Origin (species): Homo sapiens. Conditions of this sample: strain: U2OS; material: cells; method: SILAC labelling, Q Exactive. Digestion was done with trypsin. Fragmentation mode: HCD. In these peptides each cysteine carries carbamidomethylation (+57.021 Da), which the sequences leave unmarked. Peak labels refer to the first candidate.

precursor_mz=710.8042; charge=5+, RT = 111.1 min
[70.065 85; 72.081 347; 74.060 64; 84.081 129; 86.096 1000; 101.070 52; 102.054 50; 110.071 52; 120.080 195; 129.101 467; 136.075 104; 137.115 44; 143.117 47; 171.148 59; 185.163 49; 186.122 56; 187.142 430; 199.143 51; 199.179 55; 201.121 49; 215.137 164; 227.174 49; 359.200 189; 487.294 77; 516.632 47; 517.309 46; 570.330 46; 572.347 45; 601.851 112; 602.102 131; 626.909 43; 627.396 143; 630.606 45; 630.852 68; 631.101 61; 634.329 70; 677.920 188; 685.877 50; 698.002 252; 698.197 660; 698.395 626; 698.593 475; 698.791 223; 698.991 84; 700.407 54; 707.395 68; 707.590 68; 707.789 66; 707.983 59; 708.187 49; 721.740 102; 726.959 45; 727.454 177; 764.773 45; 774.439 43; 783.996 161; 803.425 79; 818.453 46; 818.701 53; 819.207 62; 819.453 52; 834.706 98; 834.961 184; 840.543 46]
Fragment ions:
359.200  y3
487.294  y4
634.329  y5
818.453  y7
572.347  y10²⁺
774.439  y13²⁺
516.632  y13³⁺
721.740  y19³⁺
215.137  b2
803.425  b7
570.330  y5-CH4SO
74.060  a1
187.142  a2
707.395  prec-NH3⁵⁺
70.065  Imm-P
72.081  Imm-V
84.081  Imm-K-NH3
86.096  Imm-L/I
102.054  Imm-E
120.080  Imm-F
707.590  prec-NH3⁵⁺ M+1
707.789  prec-NH3⁵⁺ M+2
707.983  prec-NH3⁵⁺ M+3
Candidate: TLFGRDLLDDLKSELTGKFEKLIVALM[+15.9949]KPSR
Est. probability: 0.90
Elemental formula: C160H269N41O47S; Mass error: +5.8 ppm; Explained intensity: 39%; Bonds covered: 9 of 30; From protein: Annexin A5 (ANXA5, P08758); Observed mass: 3548.985 Da